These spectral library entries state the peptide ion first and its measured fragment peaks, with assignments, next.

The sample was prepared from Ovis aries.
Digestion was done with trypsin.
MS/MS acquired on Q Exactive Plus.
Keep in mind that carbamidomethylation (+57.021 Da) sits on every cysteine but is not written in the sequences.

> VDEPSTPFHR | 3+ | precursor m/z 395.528
841.430|7 y7
744.378|12 y6
676.391|4
670.363|4
663.333|4
657.345|6 y5
577.319|6
567.259|8
566.253|5
563.296|5
559.361|6
556.298|31 y4
552.302|5
459.245|8 y3
405.227|7
401.286|4
320.171|4 y5-H2O 2+
312.178|6 y2
306.159|7
301.130|4
290.145|4
288.203|7
278.653|5 y4 2+
268.129|6
260.197|7
248.161|4
246.181|5
245.076|5
225.123|4
217.082|10
215.138|5
215.102|9 b2
209.091|4
201.123|8
199.180|5
197.128|11
193.097|11
187.144|4
187.108|9 a2
185.165|9
185.092|5
183.113|8
181.096|4
181.061|5
175.119|38 y1
173.128|4
171.076|8
169.097|6
167.081|6
158.092|6 y1-NH3
157.097|5
147.113|16
136.076|31
131.081|5
130.086|9
129.102|20
120.081|25 F immonium
116.071|4
110.072|35 H immonium
104.053|7
102.055|8 E immonium
86.097|100
84.081|24
84.045|17 E-H2O immonium
ID confidence: 99%

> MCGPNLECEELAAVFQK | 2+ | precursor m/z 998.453
1704.827|17 y15
1665.793|16
1562.776|16
1536.759|26
1519.760|13
1437.694|14
1436.710|16 y12
1407.712|36
1367.685|23
1323.621|46 y11
1292.688|35
1235.654|18
1196.594|16
1194.575|40 y10
1148.624|18
1035.540|38
1034.549|16 y9
1017.548|16
1012.543|23
953.012|20
911.495|36
906.503|30
824.403|13 y14 2+
803.330|16
790.932|100
790.430|93
777.464|38
776.457|16 y7
663.385|26 y6
592.347|42 y5
586.332|81
543.169|19 b5-NH3
521.308|47 y4
515.174|25
512.245|15
429.156|14 int CGPN
425.211|16
422.242|65 y3
419.125|15 int ECE
409.218|16
354.176|19
325.186|15 int PNL
292.078|17 b2
288.203|18
279.134|14
276.134|23
275.170|20 y2
269.124|15 int GPN
258.144|30 y2-NH3
258.088|14
242.150|14 int AAV
226.118|27
213.160|17
212.103|25
185.164|15
183.149|14
175.119|37
171.113|18
165.102|18
159.092|36
155.082|32
149.074|28
147.113|23 y1
138.055|20
ID confidence: 99%

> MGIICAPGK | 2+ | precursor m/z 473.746
815.440|3 y8
686.315|2
645.337|4 y6
532.254|6 y5
523.251|3
372.224|7 y4
319.160|3
303.144|2
302.152|4 b3
301.187|35 y3
299.138|2
285.133|3
283.176|3 y3-H2O
283.143|2
274.121|4 int IC
260.196|3
257.140|3
246.124|6
234.144|4
228.133|2
204.134|8 y2
201.123|3
201.087|2
200.139|2
200.103|2
199.180|4
189.086|2
189.069|10 b2
187.086|3
186.123|2 y2-H2O
183.112|4
183.076|2
175.119|12
173.128|4
173.092|4
161.074|2 a2
159.091|2
159.076|5
158.092|2
155.081|2 int PG
147.113|17 y1
143.118|4
136.076|22
133.043|4 C(cam) immonium
132.081|2
131.081|9
130.086|11 y1-NH3
130.065|2
129.102|27 y1-H2O
120.081|32
115.051|2
110.071|26
104.053|27 M immonium
102.055|5
101.071|7
89.071|5
88.040|3
87.056|6
86.097|100 L/I immonium
84.081|23 K-NH3 immonium
84.045|9
74.061|4
72.081|29
70.066|19 P immonium
ID confidence: 99%

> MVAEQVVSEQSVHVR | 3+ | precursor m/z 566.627
1139.616|17 y10
1040.548|57 y9
1023.527|5 y9-NH3
941.479|86 y8
924.458|8 y8-NH3
923.469|5 y8-H2O
907.417|8
854.428|44
836.411|5
767.382|15
725.404|28 y6
721.351|44
720.367|7
708.381|6 y6-NH3
703.338|7
701.419|5
625.334|7 y11-H2O 2+
624.298|8
604.323|13
600.317|9
597.347|26 y5
527.282|5
520.778|6 y9 2+
510.321|9
509.272|9
476.265|10
471.244|8 y8 2+
428.214|19 int VAEQ
411.246|21 y3
400.220|6
394.219|5 y3-NH3
339.166|8
330.145|5
329.145|40 int AEQ
302.153|9 b3
300.155|5 int VAE
279.097|6
274.187|11 y2
258.108|14 int EQ
251.103|37
244.166|7
240.098|11 int EQ-H2O
231.116|27 b2
228.134|8 int QV
227.175|15
226.119|5
217.082|5 int SE
203.121|100 a2
201.123|5
201.087|17 int AE
200.139|10 int QV-CO
199.180|31
183.113|9
175.119|19 y1
173.128|9
173.092|10 int AE-CO
171.149|6
171.113|6 int VA
158.100|44
147.113|5
136.076|14
129.102|20
129.066|6
120.081|5
ID confidence: 99%